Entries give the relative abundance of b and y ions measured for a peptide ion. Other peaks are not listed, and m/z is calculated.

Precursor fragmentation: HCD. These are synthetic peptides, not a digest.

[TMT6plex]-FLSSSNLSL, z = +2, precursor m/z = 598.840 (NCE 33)
132.102 : 30.3 y1
219.134 : 30.3 y2
377.239 : 6.6 b1
490.323 : 14.5 b2
533.293 : 31.6 y5
577.355 : 9.2 b3
664.387 : 18.4 b4
751.419 : 18.4 b5
865.462 : 100.0 b6
978.546 : 15.8 b7

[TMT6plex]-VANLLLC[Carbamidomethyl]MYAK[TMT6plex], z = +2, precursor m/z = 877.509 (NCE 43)
329.239 : 67.0 b1
376.276 : 45.0 y1
400.276 : 48.0 b2
447.313 : 35.0 y2
514.319 : 100.0 b3
610.376 : 23.0 y3
627.403 : 70.0 b4
740.487 : 46.0 b5
741.417 : 11.0 y4
853.571 : 18.0 b6
901.447 : 16.0 y5
1013.602 : 11.0 b7
1014.531 : 10.0 y6
1127.615 : 5.0 y7
1144.642 : 3.0 b8
1240.699 : 2.0 y8
1307.705 : 2.0 b9
1425.780 : 1.0 y10

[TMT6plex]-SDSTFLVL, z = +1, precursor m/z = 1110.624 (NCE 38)
317.202 : 18.0 b1
432.229 : 53.0 b2
519.261 : 73.0 b3
620.309 : 86.0 b4
767.377 : 100.0 b5
880.461 : 49.0 b6
979.530 : 11.0 b7

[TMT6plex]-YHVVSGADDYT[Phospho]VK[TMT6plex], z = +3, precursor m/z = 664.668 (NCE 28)
315.184 : 25.0 b3++
364.718 : 19.0 b4++
376.276 : 100.0 y1
393.234 : 5.0 b1
408.234 : 6.0 b5++
410.214 : 5.0 y4++
436.745 : 20.0 b6++
472.264 : 8.0 b7++
475.344 : 35.0 y2
529.777 : 17.0 b8++
530.292 : 32.0 b2
587.291 : 61.0 b9++
629.361 : 32.0 b3
656.358 : 20.0 y3
668.822 : 13.0 b10++
728.429 : 27.0 b4
815.461 : 7.0 b5
943.520 : 6.0 b7
1058.547 : 6.0 b8
1173.574 : 13.0 b9

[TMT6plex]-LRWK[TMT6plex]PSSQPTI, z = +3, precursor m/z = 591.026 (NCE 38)
132.102 : 10.0 y1
233.150 : 20.0 y2
330.202 : 30.0 y3
343.254 : 4.0 b1
521.850 : 10.0 b4++
613.892 : 8.0 b6++
657.408 : 33.0 b7++
721.438 : 100.0 b8++
820.488 : 8.0 b10++

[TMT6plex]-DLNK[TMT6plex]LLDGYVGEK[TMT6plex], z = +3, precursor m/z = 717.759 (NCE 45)
345.197 : 100.0 b1
376.276 : 95.0 y1
458.281 : 30.0 b2
465.295 : 62.0 b4++
505.318 : 20.0 y2
521.837 : 30.0 b5++
562.340 : 74.0 y3
572.324 : 36.0 b3
578.379 : 13.0 b6++
635.892 : 60.0 b7++
661.408 : 32.0 y4
664.403 : 25.0 b8++
745.935 : 5.0 b9++
824.472 : 11.0 y5
881.493 : 49.0 y6
929.582 : 12.0 b4
996.520 : 17.0 y7
1042.666 : 10.0 b5
1109.604 : 6.0 y8
1222.688 : 11.0 y9
1270.777 : 10.0 b7

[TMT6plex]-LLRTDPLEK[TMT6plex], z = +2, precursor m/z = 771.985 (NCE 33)
343.254 : 3.0 b1
376.276 : 23.0 y1
414.761 : 3.0 b5++
456.338 : 3.0 b2
505.318 : 5.0 y2
584.350 : 4.0 b8++
612.439 : 4.0 b3
618.402 : 1.0 y3
713.487 : 1.0 b4
715.455 : 100.0 y4
828.514 : 92.0 b5
830.482 : 3.0 y5
931.530 : 3.0 y6
1167.693 : 6.0 b8